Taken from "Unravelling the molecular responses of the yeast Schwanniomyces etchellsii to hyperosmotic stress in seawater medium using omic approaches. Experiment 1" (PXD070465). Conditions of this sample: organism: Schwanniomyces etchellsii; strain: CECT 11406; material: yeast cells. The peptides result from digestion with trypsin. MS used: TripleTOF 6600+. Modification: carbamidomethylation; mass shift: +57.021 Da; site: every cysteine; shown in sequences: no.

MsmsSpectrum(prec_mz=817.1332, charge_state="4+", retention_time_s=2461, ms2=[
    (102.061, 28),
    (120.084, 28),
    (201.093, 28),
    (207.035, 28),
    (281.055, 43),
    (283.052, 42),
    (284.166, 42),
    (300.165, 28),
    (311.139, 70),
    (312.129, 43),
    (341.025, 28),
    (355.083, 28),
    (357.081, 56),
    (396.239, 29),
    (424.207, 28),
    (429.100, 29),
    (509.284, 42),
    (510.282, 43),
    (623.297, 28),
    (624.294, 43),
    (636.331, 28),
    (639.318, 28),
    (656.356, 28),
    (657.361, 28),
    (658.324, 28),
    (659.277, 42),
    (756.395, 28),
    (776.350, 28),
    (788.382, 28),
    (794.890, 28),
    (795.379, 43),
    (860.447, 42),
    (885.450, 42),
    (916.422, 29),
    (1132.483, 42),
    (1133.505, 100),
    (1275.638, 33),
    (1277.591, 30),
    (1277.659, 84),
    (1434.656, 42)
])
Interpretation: LGLSGGGDMAGSEIADFVENADGFAEVFPQHK
P(correct): 60%
Identified fragments: 120.084 [imm. F], 284.166 [y2], 509.284 [y4], 639.318 [b8-H2O], 656.356 [y5], 916.422 [b11], 1132.483 [b13]